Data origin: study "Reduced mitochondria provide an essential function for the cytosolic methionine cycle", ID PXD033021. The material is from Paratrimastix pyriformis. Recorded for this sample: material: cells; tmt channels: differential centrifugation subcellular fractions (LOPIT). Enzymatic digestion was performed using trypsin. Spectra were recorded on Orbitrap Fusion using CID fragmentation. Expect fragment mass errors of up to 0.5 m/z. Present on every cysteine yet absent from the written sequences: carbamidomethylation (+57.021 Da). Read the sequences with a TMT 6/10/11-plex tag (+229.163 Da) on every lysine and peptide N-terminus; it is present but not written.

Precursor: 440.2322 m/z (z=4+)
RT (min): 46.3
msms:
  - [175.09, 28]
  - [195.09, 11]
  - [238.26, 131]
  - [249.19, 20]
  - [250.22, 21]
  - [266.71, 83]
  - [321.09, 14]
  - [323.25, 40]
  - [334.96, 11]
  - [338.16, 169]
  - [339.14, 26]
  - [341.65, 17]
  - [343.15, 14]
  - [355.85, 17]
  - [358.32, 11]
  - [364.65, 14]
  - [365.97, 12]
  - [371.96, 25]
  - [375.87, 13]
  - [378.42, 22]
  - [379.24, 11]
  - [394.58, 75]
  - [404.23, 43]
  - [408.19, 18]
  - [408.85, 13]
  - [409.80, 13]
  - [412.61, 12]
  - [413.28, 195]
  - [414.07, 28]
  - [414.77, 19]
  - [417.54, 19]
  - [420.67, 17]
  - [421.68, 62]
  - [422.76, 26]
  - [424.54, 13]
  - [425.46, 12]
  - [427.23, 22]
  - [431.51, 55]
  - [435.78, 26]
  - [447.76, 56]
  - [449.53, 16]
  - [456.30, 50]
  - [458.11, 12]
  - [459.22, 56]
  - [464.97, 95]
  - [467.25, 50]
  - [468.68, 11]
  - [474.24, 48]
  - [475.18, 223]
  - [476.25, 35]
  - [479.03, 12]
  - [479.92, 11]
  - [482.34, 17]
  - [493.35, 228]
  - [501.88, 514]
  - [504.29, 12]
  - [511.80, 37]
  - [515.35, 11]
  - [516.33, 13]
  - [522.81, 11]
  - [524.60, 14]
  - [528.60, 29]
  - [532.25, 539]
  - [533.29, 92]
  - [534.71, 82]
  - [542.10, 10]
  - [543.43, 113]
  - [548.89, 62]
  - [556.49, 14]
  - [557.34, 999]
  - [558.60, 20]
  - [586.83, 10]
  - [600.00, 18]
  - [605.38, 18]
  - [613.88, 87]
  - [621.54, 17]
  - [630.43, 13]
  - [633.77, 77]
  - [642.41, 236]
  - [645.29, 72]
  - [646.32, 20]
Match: IRPNDCQLGHYR
Confidence: very high
Other contenders: n/a
Modified residues: only the fixed ones; Chemical formula: C72[13C]4H121N24[15N]O21S; Share of listed intensity explained: 58%; Bond coverage: 7 of 11; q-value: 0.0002; Source protein: Cilia- and flagella-associated protein 52 (PAPYR_7297, A0ABQ8UDE3); Location: 189-200; Protein's organism: Paratrimastix pyriformis; Order not shown by the fragments: I1-D5
Annotation: 175.09 = y1, 338.16 = y2, 475.18 = y3, 238.26 = y3++, 532.25 = y4, 266.71 = y4++, 645.29 = y5, 413.28 = b5++, 493.35 = b6++, 557.34 = b7++, 613.88 = b8++, 642.41 = b9++, 476.25 = y3 isotope, 533.29 = y4 isotope, 646.32 = y5 isotope